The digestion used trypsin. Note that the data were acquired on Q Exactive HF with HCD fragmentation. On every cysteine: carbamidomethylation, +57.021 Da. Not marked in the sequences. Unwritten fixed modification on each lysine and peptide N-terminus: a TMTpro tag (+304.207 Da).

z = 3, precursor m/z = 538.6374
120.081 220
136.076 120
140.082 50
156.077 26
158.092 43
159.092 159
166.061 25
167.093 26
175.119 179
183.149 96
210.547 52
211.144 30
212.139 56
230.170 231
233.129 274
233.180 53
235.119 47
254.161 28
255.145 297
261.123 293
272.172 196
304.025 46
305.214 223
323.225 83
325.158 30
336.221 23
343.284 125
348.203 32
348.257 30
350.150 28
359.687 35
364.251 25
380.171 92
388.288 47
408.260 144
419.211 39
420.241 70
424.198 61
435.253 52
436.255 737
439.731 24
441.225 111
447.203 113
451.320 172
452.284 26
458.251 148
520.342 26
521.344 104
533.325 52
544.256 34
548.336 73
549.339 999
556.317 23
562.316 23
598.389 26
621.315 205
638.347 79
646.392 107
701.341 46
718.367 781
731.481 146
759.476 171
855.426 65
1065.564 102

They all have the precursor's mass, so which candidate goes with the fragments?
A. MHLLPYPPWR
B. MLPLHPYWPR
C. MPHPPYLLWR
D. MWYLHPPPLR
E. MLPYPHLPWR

The answer is B, MLPLHPYWPR. b and y ions matched to peaks: 5 for A, 12 for B, 2 for C, 2 for D and 6 for E.

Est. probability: 99%
Fragment annotation: 175.119 y1 +R | 272.172 y2 +P | 458.251 y3 +W | 621.315 y4 +Y | 718.367 y5 +P | 359.687 y5++ | 855.426 y6 +H | 1065.564 y8 +PL | 436.255 b1 +M | 549.339 b2 +L | 646.392 b3 +P | 759.476 b4 +L | 158.092 y1-NH3 | 254.161 y2-H2O | 255.145 y2-NH3 | 441.225 y3-NH3 | 701.341 y5-NH3 | 408.260 a1 | 521.344 a2 | 731.481 a4 | 183.149 internal LP-CO | 211.144 internal LP | 233.129 internal PY-CO | 235.119 internal HP | 261.123 internal PY | 348.203 internal PLH | 350.150 internal YW | 447.203 internal PYW | 544.256 internal PYWP | 136.076 imm(Y) | 159.092 imm(W) | 305.214 intact tag